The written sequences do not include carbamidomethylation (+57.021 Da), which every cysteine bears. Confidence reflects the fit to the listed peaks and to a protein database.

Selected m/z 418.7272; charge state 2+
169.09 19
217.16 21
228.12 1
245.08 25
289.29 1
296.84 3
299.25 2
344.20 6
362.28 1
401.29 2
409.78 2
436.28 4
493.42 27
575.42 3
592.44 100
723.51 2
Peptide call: LMVGFNR (almost certain)
PTMs: none | Precursor error: +2.9 ppm | Intensity explained: 87% | Neutral mass: 835.440 Da | Order not fixed by the main ion series: L1-M2, N6-R7
Assignments: 592.44 (y5+); 493.42 (y4+); 245.08 (b2+); 217.16 (a2+); 344.20 (b3+); 436.28 (y3+); 575.42 (y5-NH3+); 296.84 (y5++); 401.29 (b4+); 289.29 (y2+)

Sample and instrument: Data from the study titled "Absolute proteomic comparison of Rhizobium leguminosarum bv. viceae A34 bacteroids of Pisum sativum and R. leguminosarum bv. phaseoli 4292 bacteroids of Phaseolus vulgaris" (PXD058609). Sample conditions: material: root nodule bacteroids. enzyme=trypsin. Mass spectrometer: LTQ Orbitrap. Fragmentation method: CID. MS2 resolution: low (0.5 m/z tolerance).